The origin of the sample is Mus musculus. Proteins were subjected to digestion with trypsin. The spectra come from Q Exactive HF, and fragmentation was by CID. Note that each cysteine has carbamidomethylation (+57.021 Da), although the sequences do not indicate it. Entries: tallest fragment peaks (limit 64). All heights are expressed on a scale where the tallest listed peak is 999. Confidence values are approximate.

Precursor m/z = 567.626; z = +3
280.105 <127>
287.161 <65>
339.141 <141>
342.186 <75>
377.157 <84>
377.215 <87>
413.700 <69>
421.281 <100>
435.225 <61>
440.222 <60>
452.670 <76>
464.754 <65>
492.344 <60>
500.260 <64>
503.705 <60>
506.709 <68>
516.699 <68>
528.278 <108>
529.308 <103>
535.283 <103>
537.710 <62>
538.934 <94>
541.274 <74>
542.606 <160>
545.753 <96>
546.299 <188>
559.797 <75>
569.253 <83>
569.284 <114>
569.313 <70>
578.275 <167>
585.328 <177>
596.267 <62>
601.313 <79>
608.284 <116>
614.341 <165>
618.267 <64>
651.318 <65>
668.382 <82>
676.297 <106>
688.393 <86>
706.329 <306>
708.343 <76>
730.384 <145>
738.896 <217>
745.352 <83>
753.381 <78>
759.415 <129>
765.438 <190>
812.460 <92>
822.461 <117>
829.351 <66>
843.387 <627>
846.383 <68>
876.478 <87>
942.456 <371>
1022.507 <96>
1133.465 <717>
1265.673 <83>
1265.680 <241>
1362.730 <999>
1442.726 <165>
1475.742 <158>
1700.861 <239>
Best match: SHNPPLLVHCSAGVGR [99%]
Intensity explained: 43%; Backbone bonds with an ion: 8 of 15; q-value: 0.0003; Species: Mus musculus; Precursor neutral mass: 1699.856 Da
Assigned peaks:
339.141 → b3
421.281 → PPLL internal
528.278 → y10(2+)
546.299 → y6
569.284 → b10-H2O(2+)
706.329 → y7
730.384 → y14-NH3(2+)
738.896 → y14(2+)
759.415 → b7
843.387 → y8
942.456 → y9
1265.680 → y12
1362.730 → y13
1700.861 → precursor